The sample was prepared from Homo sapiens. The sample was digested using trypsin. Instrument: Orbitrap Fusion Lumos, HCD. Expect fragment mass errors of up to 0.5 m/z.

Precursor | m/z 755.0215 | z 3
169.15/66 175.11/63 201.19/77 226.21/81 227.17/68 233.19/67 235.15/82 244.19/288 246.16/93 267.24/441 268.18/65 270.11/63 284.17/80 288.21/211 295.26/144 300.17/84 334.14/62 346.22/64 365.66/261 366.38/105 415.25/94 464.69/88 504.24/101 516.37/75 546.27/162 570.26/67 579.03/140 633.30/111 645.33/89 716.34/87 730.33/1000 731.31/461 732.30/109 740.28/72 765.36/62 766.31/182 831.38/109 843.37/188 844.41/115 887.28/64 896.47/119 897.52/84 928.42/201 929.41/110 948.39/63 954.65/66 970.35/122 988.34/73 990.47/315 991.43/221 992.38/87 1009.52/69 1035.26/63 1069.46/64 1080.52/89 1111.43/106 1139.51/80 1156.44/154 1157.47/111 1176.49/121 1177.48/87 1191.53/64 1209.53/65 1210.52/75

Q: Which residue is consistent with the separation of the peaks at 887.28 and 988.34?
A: Gap: 101.06 | Match: threonine (T) | Residue mass: 101.05

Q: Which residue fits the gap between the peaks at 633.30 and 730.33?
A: The spacing comes out at 97.03. That corresponds to proline (P), residue mass 97.05.

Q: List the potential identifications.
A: YGSETSDFTVSVFIPEEEAR
Reliability: high

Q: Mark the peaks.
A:
175.11 y_1
246.16 y_2
504.24 y_4
633.30 y_5
730.33 y_6
365.66 y_6++
843.37 y_7
990.47 y_8
1176.49 y_10
740.28 b_7
887.28 b_8
988.34 b_9
1009.52 b_18++
970.35 b_9-H2O
1069.46 b_10-H2O
1156.44 b_11-H2O
731.31 y_6 isotope
844.41 y_7 isotope
991.43 y_8 isotope
1157.47 b_11-H2O isotope
1177.48 y_10 isotope

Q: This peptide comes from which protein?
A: Myomesin-1 (MYOM1, P52179), residues 1652 to 1671.

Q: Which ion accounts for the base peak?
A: m/z 730.33: y_6, the last 6 residues (PEEEAR), charge 1+.